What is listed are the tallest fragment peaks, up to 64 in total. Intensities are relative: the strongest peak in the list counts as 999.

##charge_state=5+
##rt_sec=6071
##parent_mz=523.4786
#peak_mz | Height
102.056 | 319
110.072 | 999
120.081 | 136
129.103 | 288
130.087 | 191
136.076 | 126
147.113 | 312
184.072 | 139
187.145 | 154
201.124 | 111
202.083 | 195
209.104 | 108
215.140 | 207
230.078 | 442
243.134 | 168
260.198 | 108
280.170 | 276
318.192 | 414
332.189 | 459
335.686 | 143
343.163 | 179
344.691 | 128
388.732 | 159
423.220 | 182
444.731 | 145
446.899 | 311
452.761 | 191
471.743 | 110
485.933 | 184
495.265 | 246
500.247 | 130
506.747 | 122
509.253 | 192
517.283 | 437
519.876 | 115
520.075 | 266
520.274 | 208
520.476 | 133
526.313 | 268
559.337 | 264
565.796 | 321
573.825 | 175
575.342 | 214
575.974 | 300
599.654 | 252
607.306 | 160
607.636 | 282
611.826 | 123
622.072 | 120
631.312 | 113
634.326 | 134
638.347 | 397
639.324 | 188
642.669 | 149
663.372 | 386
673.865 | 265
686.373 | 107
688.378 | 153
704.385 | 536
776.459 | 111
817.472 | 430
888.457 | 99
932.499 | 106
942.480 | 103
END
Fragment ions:
| m/z | ion |
|---|---|
| 110.072 | immonium H |
| 332.189 | b5++ |
| 517.283 | b8++ |
| 638.347 | b10++ |
| 663.372 | b5 |
| 565.796 | y10++ |
| 102.056 | immonium E |
| 147.113 | y1 |
| 446.899 | y12+++ |
| 575.974 | b14+++ |
| 129.103 | y1-H2O |
| 280.170 | y5++ |
| 526.313 | b4 |
| 520.075 | p-NH3^5 |
| 673.865 | b11++ |
| 559.337 | y5 |
| 599.654 | b15+++ |
| 495.265 | b12+++ |
| 520.274 | p-NH3^5 M+1 |
| 215.140 | internal EL-CO |
| 509.253 | y9++ |
| 130.087 | y1-NH3 |
| 452.761 | b7++ |
| 423.220 | y11+++ |
| 573.825 | b9++ |
| 243.134 | internal EL |
| 388.732 | b6++ |
| 688.378 | y6 |
| 642.669 | b16+++ |
| 444.731 | y8++ |
| 335.686 | y6-H2O++ |
| 634.326 | y11++ |
| 520.476 | p-NH3^5 M+2 |
| 500.247 | y9-H2O++ |
| 344.691 | y6++ |
| 519.876 | p-H2O^5 |
| 776.459 | b6 |
| 209.104 | internal AH |
| 888.457 | y8 |
Rank 1: RLQQHIQELEAHLEAEEGARQK, probability 99%
Modifications: none
Elemental formula: C110H181N37O37
Monoisotopic mass: 2612.3419 Da
Mass error: +5.6 ppm
Share of listed intensity explained: 66%
Source protein: Myosin-14 (MYH14, Q7Z406)
Location: 964-985
Observed mass: 2612.357 Da
Stretches of unproven order: R1-Q4, G18-Q21

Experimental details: Taxon: Homo sapiens. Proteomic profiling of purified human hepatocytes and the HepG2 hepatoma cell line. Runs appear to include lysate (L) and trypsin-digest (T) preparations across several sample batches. The sample: method: Q Exactive, LC-MS/MS. Proteolytic enzyme: trypsin. Tandem mass spectra were obtained by HCD.